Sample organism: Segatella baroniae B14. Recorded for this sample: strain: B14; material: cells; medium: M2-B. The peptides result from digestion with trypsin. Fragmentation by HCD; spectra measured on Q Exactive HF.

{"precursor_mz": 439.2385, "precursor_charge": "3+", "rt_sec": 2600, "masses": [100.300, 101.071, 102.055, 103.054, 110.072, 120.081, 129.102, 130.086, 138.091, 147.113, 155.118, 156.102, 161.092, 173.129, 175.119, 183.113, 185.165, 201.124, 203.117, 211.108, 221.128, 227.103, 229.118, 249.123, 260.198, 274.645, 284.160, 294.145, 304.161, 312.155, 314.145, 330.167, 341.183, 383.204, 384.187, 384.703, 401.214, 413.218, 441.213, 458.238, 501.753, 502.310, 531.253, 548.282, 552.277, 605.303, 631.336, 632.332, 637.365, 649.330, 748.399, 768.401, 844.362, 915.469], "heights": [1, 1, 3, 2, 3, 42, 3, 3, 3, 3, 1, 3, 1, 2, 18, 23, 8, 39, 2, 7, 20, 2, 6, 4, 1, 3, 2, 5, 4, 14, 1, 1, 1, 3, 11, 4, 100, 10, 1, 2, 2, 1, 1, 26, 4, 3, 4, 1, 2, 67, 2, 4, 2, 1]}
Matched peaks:
101.071	Q immonium
102.055	E immonium
110.072	H immonium
120.081	F immonium
129.102	y1-H2O
130.086	y1-NH3
147.113	y1
185.165	a2
260.198	y2
384.703	y6++
458.238	y7++
501.753	y8++
552.277	y9++
631.336	y5
768.401	y6
915.469	y7
Ranking: {"VITSFHENQLK": "secure, 99%"}
Elemental formula: C59H94N16O18; Calculated monoisotopic mass: 1314.6932 Da; Precursor error: +0.4 ppm; Explained intensity: 18%; Source protein: starch synthase (PBR_1937, D8DWA9); Residues: 188-198; Organism: Segatella baroniae; Order not shown by the fragments: V1-I2, E7-Q9
Likely interfering peptide: EVTFPER, charge 2, m/z 439.22; its peaks: y1 175.119, b2 229.118, y2 304.161, b3 330.167, y3 401.214, y4 548.282, y5 649.330, y6 748.399